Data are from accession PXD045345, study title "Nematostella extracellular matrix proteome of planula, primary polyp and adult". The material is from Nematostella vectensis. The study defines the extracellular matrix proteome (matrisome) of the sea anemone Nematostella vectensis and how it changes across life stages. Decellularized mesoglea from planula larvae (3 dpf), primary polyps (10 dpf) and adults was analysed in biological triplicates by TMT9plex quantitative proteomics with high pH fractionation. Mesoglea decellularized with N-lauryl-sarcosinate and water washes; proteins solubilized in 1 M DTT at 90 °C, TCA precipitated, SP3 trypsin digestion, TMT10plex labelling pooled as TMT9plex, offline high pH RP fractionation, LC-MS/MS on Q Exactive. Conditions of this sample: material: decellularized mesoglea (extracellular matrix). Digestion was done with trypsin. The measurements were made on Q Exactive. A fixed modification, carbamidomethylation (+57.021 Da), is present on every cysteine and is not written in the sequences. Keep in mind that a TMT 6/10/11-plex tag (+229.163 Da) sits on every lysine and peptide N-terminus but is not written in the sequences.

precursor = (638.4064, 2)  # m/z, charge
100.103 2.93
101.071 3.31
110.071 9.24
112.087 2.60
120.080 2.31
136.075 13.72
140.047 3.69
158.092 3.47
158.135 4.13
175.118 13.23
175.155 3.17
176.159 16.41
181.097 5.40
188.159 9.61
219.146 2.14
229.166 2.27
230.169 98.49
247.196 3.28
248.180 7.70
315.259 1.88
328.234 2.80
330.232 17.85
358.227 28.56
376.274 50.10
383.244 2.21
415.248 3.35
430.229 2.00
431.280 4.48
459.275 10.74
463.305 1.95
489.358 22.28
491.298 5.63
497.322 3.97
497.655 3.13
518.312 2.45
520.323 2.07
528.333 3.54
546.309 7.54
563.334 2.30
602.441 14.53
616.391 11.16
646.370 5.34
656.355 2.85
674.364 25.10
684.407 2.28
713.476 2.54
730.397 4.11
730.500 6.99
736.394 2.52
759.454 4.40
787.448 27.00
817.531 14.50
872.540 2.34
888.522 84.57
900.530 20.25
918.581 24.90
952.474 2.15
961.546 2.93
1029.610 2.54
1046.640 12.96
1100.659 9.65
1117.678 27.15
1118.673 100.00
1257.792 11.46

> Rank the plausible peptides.
  QTSQLLK (0.99)

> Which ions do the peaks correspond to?
ion	m/z
whole tag	230.169
y1	376.274
b1	358.227
b5	787.448
b4	674.364
y6	918.581
y2	489.358
b6	900.530
a1	330.232
y3	602.441
y5	817.531
b2	459.275
b3	546.309
y4	730.500
a4	646.370
a2	431.280
a5	759.454
immonium Q	101.071
b4-H2O	656.355
y4-NH3	713.476
a3	518.312
a6	872.540
internal-TSQL	430.229